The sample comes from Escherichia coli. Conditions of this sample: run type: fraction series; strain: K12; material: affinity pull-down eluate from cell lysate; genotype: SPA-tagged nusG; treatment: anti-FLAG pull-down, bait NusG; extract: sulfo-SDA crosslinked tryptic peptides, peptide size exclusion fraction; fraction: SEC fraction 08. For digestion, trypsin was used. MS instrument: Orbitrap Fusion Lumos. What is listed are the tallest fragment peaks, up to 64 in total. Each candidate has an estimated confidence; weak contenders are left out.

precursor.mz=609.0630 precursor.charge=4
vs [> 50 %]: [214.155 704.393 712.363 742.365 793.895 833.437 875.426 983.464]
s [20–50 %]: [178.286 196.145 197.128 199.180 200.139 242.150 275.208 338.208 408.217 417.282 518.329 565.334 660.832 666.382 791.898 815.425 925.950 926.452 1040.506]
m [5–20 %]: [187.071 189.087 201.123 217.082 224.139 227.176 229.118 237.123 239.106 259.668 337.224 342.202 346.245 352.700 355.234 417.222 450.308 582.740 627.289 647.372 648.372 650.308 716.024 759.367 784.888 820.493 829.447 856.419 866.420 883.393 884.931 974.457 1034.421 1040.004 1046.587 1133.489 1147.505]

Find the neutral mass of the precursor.
The value is 2432.223 Da, the product of (m/z − 1.00728) and 4.

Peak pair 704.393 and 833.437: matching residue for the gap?
Gap of 129.044 observed, consistent with residue mass 129.043 for glutamate (E).

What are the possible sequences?
QILLDTYYGRDYVEGETAAKK, probability 0.99

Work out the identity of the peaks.
internal-EG (187.071), internal-DT-CO (189.087), internal-IL-CO (199.180), internal-AK (200.139), internal-LD-CO (201.123), a2 (214.155), internal-DT (217.082), b2-H2O (224.139), internal-IL (227.176), internal-LD (229.118), b2 (242.150), y5++ (259.668), y2 (275.208), b3-H2O (337.224), b3-NH3 (338.208), internal-LLD (342.202), y3 (346.245), y7++ (352.700), b3 (355.234), y8-H2O++ (408.217), y8++ (417.222), y4 (417.282), b4-H2O (450.308), y5 (518.329), b5-H2O (565.334), y6 (647.372), b11-H2O++ (660.832), b6-H2O (666.382), y7 (704.393), y13++ (712.363), b12-H2O++ (742.365), y14-H2O++ (784.888), b13-H2O++ (791.898), y14++ (793.895), y8-H2O (815.425), b7-H2O (829.447), y8 (833.437), b14-H2O++ (856.419), y15-H2O++ (866.420), y15++ (875.426), b15-H2O++ (884.931), y16++ (925.950), y16++ 13C (926.452), y17-H2O++ (974.457), y17++ (983.464), y18++ (1040.004), y18++ 13C (1040.506)

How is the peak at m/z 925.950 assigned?
What appears at m/z 925.950 is y16++, namely the last 16 residues (TYYGRDYVEGETAAKK), charge 2+.

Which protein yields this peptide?
Bifunctional aldehyde-alcohol dehydrogenase AdhE (adhE, P0A9Q8), residues 856 to 876.

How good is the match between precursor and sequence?
Since the calculated m/z is 609.0629, the error works out to +0.2 ppm.